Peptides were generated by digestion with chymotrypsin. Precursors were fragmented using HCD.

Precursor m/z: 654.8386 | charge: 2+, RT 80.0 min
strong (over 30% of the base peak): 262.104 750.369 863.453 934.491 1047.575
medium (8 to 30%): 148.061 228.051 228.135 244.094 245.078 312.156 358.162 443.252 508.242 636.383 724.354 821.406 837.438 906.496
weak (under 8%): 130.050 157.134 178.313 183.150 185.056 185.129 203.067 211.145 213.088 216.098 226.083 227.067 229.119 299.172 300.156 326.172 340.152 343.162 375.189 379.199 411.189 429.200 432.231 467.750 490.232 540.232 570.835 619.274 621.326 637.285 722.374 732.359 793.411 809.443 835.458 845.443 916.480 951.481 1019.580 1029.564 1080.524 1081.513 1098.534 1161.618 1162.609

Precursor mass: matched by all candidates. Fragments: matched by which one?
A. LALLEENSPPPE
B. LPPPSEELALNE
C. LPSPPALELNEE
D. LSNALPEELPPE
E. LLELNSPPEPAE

Candidate B, LPPPSEELALNE. Count of matched b and y ions: 3 for A, 11 for B, 4 for C, 2 for D and 2 for E.

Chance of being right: 0.98
Fragment assignments: 148.061: y1+; 262.104: y2+; 375.189: y3+; 1098.534: y10+; 211.145: b2+; 621.326: b6+; 750.369: b7+; 863.453: b8+; 934.491: b9+; 1047.575: b10+; 1161.618: b11+; 130.050: y1-H2O+; 244.094: y2-H2O+; 245.078: y2-NH3+; 358.162: y3-NH3+; 429.200: y4-NH3+; 1080.524: y10-H2O+; 1081.513: y10-NH3+; 732.359: b7-H2O+; 845.443: b8-H2O+; 916.480: b9-H2O+; 1029.564: b10-H2O+; 183.150: a2+; 722.374: a7+; 835.458: a8+; 906.496: a9+; 1019.580: a10+; 157.134: LA-CO internal; 185.129: LA internal; 228.135: LN internal; 299.172: ALN internal; 379.199: PPPS internal; 411.189: PPSE internal; 508.242: PPPSE internal; 540.232: PPSEE internal; 637.285: PPPSEE internal